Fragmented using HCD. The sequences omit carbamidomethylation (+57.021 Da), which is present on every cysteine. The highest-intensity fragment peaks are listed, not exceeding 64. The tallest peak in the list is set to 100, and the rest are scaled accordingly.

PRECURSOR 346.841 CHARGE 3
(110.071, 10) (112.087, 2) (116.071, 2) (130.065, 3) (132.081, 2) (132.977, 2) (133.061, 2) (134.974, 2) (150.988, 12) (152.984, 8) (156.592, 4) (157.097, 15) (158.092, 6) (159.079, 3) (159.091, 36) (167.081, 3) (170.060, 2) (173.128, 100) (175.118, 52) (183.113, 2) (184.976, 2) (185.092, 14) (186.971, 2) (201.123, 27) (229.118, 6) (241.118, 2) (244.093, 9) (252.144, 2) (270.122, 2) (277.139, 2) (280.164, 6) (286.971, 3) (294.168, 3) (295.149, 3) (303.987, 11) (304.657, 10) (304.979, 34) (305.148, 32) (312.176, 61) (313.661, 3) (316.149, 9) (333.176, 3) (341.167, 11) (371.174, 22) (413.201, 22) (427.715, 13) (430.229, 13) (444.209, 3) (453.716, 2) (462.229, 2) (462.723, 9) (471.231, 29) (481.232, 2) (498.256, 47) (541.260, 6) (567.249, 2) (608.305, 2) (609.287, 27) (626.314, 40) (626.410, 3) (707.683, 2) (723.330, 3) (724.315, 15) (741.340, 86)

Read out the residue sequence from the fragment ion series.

Given a precursor m/z of 346.841 and a charge of 3+, the neutral mass equals 1037.501 Da.

Reading from the C-terminal end, the y series starts at water plus a proton (19.018):
y1 175.118: +156.100 = R
y2 312.176: +137.058 = H
y3 498.256: +186.080 = W
y4 626.314: +128.058 = Q
y5 741.340: +115.026 = D
From the final y ion to the whole peptide (MH+): 297.17 = an unassigned stretch

b ions in order from the N-terminus, measured from a proton (1.007):
b2 185.092: +184.085 = a gap, perhaps P + S
b4 413.201: +228.109 = a gap, perhaps D + L/I, or E + V, or M + P
b5 541.260: +128.059 = Q
Delta (MH+ - H2O - last b): 479.24 = an unassigned stretch

Joining the ladders at b 185.092 and y 741.340: 113.08 = L/I

Result: <184.085>LDQWHR, incomplete where a mass is shown. I and L are not distinguished.

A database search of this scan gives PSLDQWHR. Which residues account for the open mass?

- PS: calculated 184.085, observed 184.085
Peptide mass: 1037.504 Da (calculated).

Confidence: near certain, 99%
Ions assigned: 110.071 -> Imm-H; 112.087 -> Imm-R-NH3; 156.592 -> y2++; 157.097 -> a2; 158.092 -> y1-NH3; 159.091 -> Imm-W; 167.081 -> b2-H2O; 173.128 -> int. SL-CO; 175.118 -> y1; 183.113 -> int. SL-H2O; 185.092 -> b2; 201.123 -> int. SL; 229.118 -> int. LD; 241.118 -> y3-NH3++; 244.093 -> int. DQ; 280.164 -> b3-H2O; 294.168 -> y2-H2O; 295.149 -> y2-NH3; 305.148 -> y4-NH3++; 312.176 -> y2; 313.661 -> y4++; 316.149 -> int. SLD; 341.167 -> prec-NH3+++; 371.174 -> y5++; 413.201 -> b4; 427.715 -> y6++; 444.209 -> int. SLDQ; 462.229 -> y7-H2O++; 471.231 -> y7++; 481.232 -> y3-NH3; 498.256 -> y3; 541.260 -> b5; 608.305 -> y4-H2O; 609.287 -> y4-NH3; 626.314 -> y4; 723.330 -> y5-H2O; 724.315 -> y5-NH3; 741.340 -> y5